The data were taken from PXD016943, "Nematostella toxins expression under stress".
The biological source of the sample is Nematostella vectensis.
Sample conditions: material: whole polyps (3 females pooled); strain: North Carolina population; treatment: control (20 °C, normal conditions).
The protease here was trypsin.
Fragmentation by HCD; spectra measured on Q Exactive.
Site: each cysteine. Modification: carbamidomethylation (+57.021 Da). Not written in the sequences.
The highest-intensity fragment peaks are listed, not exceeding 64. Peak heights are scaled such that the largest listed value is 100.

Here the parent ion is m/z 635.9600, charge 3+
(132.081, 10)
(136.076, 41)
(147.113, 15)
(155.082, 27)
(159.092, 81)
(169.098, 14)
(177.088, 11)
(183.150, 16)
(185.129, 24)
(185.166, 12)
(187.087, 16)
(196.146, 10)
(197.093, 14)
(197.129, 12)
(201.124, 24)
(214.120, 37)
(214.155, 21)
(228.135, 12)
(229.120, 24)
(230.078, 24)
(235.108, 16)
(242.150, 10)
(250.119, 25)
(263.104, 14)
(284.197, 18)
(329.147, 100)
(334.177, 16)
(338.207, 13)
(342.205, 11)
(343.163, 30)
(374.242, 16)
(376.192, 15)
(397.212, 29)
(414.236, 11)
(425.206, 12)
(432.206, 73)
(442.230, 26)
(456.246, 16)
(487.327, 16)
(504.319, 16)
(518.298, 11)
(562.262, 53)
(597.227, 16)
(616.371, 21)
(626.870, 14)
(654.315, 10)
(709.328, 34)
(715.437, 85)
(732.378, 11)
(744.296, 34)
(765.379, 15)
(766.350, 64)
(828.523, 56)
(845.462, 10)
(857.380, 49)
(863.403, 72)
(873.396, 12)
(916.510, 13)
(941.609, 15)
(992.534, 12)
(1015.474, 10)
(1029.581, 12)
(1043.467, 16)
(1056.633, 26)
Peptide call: DNTEHFLWPGFGENSR [secure]
Molecular formula: C85H116N24O27
Monoisotopic mass: 1904.8442 Da
Precursor mass error: +7.3 ppm
Explained intensity: 33%
Backbone bonds with an ion: 9 of 15
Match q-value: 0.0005
From protein: phosphoenolpyruvate carboxykinase (GTP) (NEMVEDRAFT_v1g166171, A7S417)
Location: 520-535
Termini: one end was not made by the enzyme
Fragment annotation: immonium W at 159.092, b2 at 230.078, y3 at 376.192, y8++ at 432.206, y5 at 562.262, b5 at 597.227, y6 at 709.328, b6 at 744.296, y7 at 766.350, b7 at 857.380, y8 at 863.403, b8 at 1043.467